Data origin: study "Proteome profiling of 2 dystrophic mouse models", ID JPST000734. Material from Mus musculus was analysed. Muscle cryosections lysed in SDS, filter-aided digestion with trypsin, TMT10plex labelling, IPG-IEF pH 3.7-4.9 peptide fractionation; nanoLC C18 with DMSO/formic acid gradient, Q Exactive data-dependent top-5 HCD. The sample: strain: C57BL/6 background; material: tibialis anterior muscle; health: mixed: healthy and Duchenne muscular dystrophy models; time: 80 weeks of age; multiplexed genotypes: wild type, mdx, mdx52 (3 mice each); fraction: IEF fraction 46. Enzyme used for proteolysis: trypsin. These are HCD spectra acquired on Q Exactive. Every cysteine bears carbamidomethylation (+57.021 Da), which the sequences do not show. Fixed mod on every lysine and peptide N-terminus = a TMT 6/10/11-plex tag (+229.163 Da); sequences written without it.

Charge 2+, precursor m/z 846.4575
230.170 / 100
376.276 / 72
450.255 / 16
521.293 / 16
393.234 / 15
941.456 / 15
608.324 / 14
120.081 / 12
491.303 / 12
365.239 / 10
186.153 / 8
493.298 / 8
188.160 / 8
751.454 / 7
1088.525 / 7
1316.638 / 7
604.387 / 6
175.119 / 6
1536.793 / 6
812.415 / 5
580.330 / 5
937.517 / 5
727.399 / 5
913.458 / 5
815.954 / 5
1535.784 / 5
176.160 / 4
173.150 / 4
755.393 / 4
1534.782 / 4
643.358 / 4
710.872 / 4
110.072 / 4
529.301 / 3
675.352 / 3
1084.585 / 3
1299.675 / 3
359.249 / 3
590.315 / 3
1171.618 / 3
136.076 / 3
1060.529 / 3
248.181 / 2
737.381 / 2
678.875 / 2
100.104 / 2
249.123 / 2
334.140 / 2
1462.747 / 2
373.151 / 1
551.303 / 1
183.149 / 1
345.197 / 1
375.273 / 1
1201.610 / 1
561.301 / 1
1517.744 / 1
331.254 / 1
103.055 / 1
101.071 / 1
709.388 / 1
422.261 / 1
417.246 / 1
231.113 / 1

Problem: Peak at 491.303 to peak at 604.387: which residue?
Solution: Gap 113.084: leucine or isoleucine (L/I), residue mass 113.084.

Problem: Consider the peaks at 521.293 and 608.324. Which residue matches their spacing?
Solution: The residue mass of serine (S) is 87.032, which matches the gap of 87.031.

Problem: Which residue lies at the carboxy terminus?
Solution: K = lysine.

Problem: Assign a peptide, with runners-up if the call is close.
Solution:
1. YGASFGEFIDK: very strong, 99%

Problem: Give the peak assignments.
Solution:
- 120.081: immonium F
- 136.076: immonium Y
- 230.170: whole tag
- 334.140: int(FGE)
- 359.249: y1-17
- 365.239: a1
- 376.276: y1
- 393.234: b1
- 422.261: a2
- 450.255: b2
- 491.303: y2
- 493.298: a3
- 521.293: b3
- 580.330: a4
- 590.315: b4-18
- 604.387: y3
- 608.324: b4
- 727.399: a5
- 737.381: b5-18
- 751.454: y4
- 755.393: b5
- 812.415: b6
- 913.458: a7
- 937.517: y6
- 941.456: b7
- 1060.529: a8
- 1084.585: y7
- 1088.525: b8
- 1171.618: y8
- 1201.610: b9
- 1299.675: y10
- 1316.638: b10

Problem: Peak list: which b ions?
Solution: b1, b2, b3, b4, b5, b6, b7, b8, b9 and b10.

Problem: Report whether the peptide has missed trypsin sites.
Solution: The peptide contains none.

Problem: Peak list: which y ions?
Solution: y1, y2, y3, y4, y6, y7, y8 and y10.

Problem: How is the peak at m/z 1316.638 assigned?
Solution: The ion at m/z 1316.638 is b10, corresponding to the first 10 residues (YGASFGEFID), charge 1+.